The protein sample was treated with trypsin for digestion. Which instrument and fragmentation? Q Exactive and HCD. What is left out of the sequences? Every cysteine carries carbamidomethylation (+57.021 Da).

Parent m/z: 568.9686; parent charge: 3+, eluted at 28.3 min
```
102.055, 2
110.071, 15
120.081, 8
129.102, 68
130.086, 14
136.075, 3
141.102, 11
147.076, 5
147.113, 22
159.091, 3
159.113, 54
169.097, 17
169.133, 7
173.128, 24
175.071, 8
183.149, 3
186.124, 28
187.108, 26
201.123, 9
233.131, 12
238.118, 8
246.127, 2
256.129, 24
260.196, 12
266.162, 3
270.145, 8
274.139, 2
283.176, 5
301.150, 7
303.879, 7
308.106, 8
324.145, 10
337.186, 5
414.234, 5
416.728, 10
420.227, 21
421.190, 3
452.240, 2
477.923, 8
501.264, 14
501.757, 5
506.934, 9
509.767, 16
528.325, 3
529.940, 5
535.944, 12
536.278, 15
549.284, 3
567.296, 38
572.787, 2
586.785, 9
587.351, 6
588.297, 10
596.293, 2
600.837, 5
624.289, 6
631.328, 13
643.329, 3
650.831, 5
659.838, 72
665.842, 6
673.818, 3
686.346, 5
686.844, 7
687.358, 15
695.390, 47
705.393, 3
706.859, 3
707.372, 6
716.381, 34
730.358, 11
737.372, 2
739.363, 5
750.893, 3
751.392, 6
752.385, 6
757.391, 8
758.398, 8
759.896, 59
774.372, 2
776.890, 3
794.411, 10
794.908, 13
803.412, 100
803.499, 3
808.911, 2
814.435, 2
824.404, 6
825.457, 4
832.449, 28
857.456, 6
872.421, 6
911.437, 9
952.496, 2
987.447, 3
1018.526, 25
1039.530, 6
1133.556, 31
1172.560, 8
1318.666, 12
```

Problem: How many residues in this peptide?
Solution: It has 14 residues.

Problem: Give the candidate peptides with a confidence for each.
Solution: VSSLGKDWHKFCLK
How sure: secure, 99%

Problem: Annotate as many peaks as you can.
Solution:
y_1 +K	147.113
y_2 +L	260.196
y_3 +C	420.227
y_4 +F	567.296
y_5 +K	695.390
y_6 +H	832.449
y_6^2+	416.728
y_7 +W	1018.526
y_7^2+	509.767
y_8 +D	1133.556
y_9^2+ +K	631.328
y_10 +G	1318.666
y_10^2+	659.838
y_11^2+ +L	716.381
y_11^3+	477.923
y_12^2+ +S	759.896
y_12^3+	506.934
y_13^2+ +S	803.412
y_13^3+	535.944
b_2 +VS	187.108
b_3 +S	274.139
y_1-18	129.102
y_1-17	130.086
y_4-18	549.284
y_10-18^2+	650.831
y_11-18^2+	707.372
y_12-18^2+	750.893
y_13-18^2+	794.411
b_2-18	169.097
b_3-18	256.129
a_2	159.113
internal-SS-28	147.076
internal-SL-28	173.128
internal-SS	175.071
internal-GK	186.124
internal-SL	201.123
internal-HK	266.162
internal-GKD	301.150
internal-FC	308.106
internal-WH	324.145
internal-LGKD	414.234
internal-FCL	421.190
internal-WHK	452.240
imm H	110.071
imm F	120.081
imm W	159.091
y_13^3+ M+1	536.278
y_13-18^2+ M+1	794.908